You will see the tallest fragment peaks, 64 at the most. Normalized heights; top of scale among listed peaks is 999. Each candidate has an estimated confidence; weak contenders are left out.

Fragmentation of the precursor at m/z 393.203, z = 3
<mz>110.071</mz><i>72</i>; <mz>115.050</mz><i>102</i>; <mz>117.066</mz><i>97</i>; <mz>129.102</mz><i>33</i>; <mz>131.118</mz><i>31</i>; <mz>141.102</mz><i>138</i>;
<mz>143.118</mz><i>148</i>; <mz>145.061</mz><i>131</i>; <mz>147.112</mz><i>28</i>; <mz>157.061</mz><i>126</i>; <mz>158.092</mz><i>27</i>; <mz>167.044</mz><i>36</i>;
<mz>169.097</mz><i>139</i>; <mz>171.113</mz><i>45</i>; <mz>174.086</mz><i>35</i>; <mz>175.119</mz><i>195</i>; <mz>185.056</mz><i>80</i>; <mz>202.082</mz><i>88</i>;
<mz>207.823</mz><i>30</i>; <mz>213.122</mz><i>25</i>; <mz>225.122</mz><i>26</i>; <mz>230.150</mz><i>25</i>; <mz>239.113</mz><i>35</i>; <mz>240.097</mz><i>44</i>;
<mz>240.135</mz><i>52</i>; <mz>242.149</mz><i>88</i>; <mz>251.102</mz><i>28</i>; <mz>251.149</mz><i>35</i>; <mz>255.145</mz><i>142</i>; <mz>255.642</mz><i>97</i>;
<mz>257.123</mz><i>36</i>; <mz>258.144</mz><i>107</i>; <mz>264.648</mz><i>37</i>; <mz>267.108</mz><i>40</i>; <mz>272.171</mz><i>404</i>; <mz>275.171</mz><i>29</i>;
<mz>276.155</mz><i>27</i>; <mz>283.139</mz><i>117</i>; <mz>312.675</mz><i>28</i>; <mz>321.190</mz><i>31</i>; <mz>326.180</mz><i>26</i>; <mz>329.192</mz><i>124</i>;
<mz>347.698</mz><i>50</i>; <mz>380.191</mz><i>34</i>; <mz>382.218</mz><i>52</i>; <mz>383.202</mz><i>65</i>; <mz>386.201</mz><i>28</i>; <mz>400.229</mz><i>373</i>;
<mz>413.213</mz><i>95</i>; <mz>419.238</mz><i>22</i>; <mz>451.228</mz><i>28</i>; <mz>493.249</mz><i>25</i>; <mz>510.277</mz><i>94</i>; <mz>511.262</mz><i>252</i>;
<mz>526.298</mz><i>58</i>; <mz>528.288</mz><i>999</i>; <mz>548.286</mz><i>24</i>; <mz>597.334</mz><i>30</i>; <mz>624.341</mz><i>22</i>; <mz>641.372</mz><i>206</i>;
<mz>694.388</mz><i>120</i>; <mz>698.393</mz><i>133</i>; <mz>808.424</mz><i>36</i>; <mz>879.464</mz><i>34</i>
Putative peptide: SNPANPAIHEK
Reliability: fairly confident
Elemental formula: C50H80N16O17
Intensity explained: 15%
Measured neutral mass: 1176.587 Da
Peptide ends: one end was not made by the enzyme
Residues whose order the peaks leave open: S1-N2
Assigned peaks:
- 694.388: y6+
- 258.144: y2-H2O+
- 413.213: y3+
- 202.082: b2+
- 185.056: b2-NH3+
- 110.071: H immonium
- 526.298: y4+
- 347.698: y6++
- 808.424: y7+
- 174.086: a2+
- 879.464: y8+
- 129.102: y1-H2O+
- 597.334: y5+
- 147.112: y1+
- 276.155: y2+
- 326.180: y9+++

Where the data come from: The proteins underwent trypsin digestion. Tandem mass spectra were obtained on Q Exactive by means of HCD fragmentation.